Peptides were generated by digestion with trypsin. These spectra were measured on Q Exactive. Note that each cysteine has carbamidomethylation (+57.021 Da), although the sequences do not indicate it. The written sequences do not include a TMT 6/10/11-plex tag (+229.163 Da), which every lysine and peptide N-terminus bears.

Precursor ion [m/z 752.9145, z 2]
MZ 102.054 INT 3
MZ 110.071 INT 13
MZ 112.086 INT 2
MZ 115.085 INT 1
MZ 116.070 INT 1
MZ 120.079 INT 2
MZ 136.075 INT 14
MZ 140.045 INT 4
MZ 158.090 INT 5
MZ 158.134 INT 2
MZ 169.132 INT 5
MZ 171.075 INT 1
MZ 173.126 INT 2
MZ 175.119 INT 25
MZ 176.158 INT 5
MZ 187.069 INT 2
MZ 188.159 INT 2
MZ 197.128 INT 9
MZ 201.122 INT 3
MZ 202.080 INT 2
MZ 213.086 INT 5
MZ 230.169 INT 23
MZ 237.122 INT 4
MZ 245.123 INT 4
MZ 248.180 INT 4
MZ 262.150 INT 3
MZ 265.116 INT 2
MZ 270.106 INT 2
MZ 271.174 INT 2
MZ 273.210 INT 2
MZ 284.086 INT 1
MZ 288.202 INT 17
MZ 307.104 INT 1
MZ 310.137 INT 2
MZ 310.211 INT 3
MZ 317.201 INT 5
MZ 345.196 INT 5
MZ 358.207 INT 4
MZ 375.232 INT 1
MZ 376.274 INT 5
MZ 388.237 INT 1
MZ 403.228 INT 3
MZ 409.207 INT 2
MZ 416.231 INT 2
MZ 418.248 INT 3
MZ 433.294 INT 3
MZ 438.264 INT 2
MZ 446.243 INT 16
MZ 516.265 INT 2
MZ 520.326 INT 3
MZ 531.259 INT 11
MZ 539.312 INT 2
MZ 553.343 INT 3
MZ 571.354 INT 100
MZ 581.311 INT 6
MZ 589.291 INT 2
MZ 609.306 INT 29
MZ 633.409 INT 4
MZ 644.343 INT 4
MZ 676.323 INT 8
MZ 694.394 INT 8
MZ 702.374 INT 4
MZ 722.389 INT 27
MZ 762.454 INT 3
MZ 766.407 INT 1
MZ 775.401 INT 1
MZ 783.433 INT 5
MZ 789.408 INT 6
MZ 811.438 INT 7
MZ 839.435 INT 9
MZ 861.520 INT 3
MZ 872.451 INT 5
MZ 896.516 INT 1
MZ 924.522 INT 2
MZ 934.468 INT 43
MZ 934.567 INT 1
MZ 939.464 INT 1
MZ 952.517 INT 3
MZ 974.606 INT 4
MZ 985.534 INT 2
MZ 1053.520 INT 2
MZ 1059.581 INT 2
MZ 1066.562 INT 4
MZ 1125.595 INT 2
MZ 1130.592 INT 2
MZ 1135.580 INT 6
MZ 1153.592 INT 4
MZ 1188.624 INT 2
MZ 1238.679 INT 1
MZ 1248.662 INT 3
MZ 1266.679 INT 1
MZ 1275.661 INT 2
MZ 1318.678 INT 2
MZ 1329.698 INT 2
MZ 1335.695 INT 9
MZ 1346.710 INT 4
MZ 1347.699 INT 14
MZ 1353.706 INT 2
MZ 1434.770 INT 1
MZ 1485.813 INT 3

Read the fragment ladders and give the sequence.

The precursor's neutral mass is 1503.814 Da, given m/z 752.9145 and charge 2+.

Series: y; read from: C-terminus; start: water plus a proton (19.018):
y1 175.119: +156.101 = R
y2 262.150: +87.031 = S
y3 375.232: +113.082 = L/I
y5 571.354: +196.122 = a gap that fits P + V (order open)
y7 783.433: +212.079 = a gap that fits D + P (order open)
y8 896.516: +113.083 = L/I
y9 1059.581: +163.065 = Y
y10 1188.624: +129.043 = E
The gap from the last y ion to the whole peptide (MH+) is 316.20, which corresponds to S with the terminal +229.16

The b-ion series, read from the N-terminus, with a start of 1.007 (one proton):
b1 317.201: +316.194 = S with the terminal +229.16
b2 446.243: +129.042 = E
b3 609.306: +163.063 = Y
b4 722.389: +113.083 = L/I
b6 934.468: +212.079 = a gap that fits D + P (order open)
b8 1130.592: +196.124 = a gap that fits P + V (order open)
Interval from the last b ion to the full peptide (MH+ less H2O): 356.22 = a gap that this step does not resolve

From these steps alone: SEYL<gap 212.079><gap 196.124>LSR. Mass does not tell L from I, so L stands for either.

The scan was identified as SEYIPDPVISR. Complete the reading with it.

212.079: PD, 212.080 by calculation
196.124: PV, 196.121 by calculation
Total: 1503.814 Da calculated, 1503.814 Da from the precursor.

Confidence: almost certain, 99%
Fragment assignments: y5 at 571.35, b6 at 934.47, b3 at 609.31, b4 at 722.39, y1 at 175.12, intact tag at 230.17, b2 at 446.24, immonium Y at 136.08, internal PV at 197.13, a4 at 694.39, a3 at 581.31, y7 at 783.43, b1 at 317.20, internal PV-CO at 169.13, internal PD at 213.09, y1-NH3 at 158.09, y2-NH3 at 245.12, y3-NH3 at 358.21, y5-H2O at 553.34, internal PVI at 310.21, immonium E at 102.05, a2 at 418.25, internal IS at 201.12, y2 at 262.15, immonium R-NH3 at 112.09, b8 at 1130.59, y9 at 1059.58, y10 at 1188.62, internal PDP at 310.14, internal PDPV at 409.21, internal IS-CO at 173.13, y3 at 375.23, y7-NH3 at 766.41, y8 at 896.52